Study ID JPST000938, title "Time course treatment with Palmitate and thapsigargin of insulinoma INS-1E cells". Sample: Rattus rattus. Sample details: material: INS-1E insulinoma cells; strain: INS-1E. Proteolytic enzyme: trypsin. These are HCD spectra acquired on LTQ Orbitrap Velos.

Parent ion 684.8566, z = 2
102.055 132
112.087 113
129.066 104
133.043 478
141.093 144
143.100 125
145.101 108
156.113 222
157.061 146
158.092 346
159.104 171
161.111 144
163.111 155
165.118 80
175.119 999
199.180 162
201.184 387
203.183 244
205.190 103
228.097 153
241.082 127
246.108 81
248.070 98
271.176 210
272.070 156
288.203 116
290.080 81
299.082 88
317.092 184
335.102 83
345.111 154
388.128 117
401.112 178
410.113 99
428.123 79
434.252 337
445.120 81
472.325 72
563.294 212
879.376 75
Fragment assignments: 175.119 y1 +R, 288.203 y2 +L, 472.325 y4 +AL, 434.252 b1 +(+304.21)-E, 563.294 b2 +E, 158.092 y1-NH3, 271.176 y2-NH3, 879.376 b5-H2O, 228.097 internal-SSA-H2O, 246.108 internal-SSA, 317.092 internal-C(+57.02)SS-H2O, 335.102 internal-C(+57.02)SS, 102.055 Imm-E, 112.087 Imm-R-NH3, 133.043 Imm-C(cam)
Peptide: (+304.21)-EEC(+57.02)SSALLR - almost certain
PTMs: an iTRAQ 8-plex tag on the N-terminus and carbamidomethylation on C3; Monoisotopic mass: 1367.7022 Da; Matched intensity: 50%; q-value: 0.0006; Neutral mass: 1367.699 Da